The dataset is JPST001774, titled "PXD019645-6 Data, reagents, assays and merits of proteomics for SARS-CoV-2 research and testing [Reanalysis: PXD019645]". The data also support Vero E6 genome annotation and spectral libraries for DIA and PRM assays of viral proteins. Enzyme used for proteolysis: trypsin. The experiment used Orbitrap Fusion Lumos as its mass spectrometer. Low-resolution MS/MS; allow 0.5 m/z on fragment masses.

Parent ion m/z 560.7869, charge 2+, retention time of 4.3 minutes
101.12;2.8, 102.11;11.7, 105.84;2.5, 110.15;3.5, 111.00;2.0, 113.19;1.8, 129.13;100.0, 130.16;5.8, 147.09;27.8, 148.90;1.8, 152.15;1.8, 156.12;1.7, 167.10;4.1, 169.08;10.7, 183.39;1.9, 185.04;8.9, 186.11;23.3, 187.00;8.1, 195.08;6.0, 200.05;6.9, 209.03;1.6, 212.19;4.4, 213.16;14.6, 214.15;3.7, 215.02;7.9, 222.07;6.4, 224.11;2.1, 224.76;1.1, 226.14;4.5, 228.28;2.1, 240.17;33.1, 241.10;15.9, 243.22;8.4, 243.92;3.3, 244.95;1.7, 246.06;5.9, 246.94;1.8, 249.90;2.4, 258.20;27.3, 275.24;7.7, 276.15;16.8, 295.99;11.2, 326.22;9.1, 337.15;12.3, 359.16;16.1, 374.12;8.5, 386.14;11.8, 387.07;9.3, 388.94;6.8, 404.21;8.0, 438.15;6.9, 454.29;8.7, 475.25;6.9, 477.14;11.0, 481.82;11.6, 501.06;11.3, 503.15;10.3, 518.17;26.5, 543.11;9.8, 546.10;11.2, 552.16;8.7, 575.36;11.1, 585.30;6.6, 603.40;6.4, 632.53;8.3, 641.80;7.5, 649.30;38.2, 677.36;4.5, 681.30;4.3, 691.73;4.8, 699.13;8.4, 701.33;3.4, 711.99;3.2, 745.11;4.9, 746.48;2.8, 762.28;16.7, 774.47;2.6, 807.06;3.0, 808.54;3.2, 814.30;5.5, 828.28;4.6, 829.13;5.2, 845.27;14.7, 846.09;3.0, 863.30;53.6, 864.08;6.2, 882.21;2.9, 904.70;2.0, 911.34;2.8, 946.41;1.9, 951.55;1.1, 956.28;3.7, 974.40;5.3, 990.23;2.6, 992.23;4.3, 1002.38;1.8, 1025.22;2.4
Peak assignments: 147.09 -> y1 +K, 276.15 -> y2 +E, 404.21 -> y3 +Q, 518.17 -> y4 +N, 649.30 -> y5 +M, 762.28 -> y6 +I, 863.30 -> y7 +T, 258.20 -> b2 +KE, 359.16 -> b3 +T, 603.40 -> b5 +IM, 845.27 -> b7 +NQ, 129.13 -> y1-H2O, 386.14 -> y3-H2O, 240.17 -> b2-H2O, 454.29 -> b4-H2O, 585.30 -> b5-H2O, 828.28 -> b7-NH3, 101.12 -> a1, 846.09 -> b7 isotope
Best hit: KETIMNQEK
Confidence: near certain
PTMs: none
Formula: C46H81N13O17S
Theoretical neutral mass: 1119.5594 Da
Precursor mass error: -0.1 ppm
Bond coverage: 7 of 8
Measured neutral mass: 1119.559 Da
Order not fixed by the main ion series: K1-E2